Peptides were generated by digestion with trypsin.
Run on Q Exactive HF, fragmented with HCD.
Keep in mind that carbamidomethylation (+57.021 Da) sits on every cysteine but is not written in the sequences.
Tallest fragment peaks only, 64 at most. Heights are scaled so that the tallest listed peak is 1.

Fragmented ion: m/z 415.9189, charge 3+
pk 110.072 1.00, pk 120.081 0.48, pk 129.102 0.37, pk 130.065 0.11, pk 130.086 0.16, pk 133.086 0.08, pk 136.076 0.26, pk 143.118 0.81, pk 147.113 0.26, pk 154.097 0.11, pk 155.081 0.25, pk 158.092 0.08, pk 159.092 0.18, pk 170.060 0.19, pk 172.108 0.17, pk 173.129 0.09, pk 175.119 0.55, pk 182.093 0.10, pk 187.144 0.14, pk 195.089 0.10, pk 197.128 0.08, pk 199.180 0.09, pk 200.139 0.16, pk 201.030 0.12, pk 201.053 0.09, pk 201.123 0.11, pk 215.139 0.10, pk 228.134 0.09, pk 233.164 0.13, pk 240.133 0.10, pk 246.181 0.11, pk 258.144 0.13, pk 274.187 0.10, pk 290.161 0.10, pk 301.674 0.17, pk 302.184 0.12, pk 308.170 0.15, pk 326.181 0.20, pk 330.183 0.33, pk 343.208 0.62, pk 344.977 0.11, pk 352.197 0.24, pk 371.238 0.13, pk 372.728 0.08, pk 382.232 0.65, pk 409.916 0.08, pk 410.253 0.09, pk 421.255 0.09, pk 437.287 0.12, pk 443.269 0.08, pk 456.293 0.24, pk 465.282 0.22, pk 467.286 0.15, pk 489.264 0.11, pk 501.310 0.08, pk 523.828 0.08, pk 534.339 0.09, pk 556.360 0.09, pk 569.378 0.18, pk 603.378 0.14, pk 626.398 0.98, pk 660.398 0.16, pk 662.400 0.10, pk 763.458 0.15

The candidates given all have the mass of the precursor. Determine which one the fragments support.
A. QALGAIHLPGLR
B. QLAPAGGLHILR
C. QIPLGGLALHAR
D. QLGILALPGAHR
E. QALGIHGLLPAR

QALGIHGLLPAR, candidate E. Matching the b and y ions to the spectrum gives 3 for A, 2 for B, 1 for C, 1 for D and 10 for E.

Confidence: 99%
Fragment assignments:
110.072  imm H
158.092  y1-NH3
172.108  y3++
175.119  y1
182.093  b2-H2O
195.089  internal HG
301.674  b6-H2O++
308.170  internal GIH
326.181  y3-NH3
330.183  b7-H2O++
343.208  y3
352.197  b4-H2O
382.232  y7++
409.916  p-H2O+++
410.253  p-H2O+++ isotope
421.255  internal LGIH
443.269  b9-H2O++
456.293  y4
465.282  b5-H2O
467.286  y9++
523.828  y10++
569.378  y5
626.398  y6
763.458  y7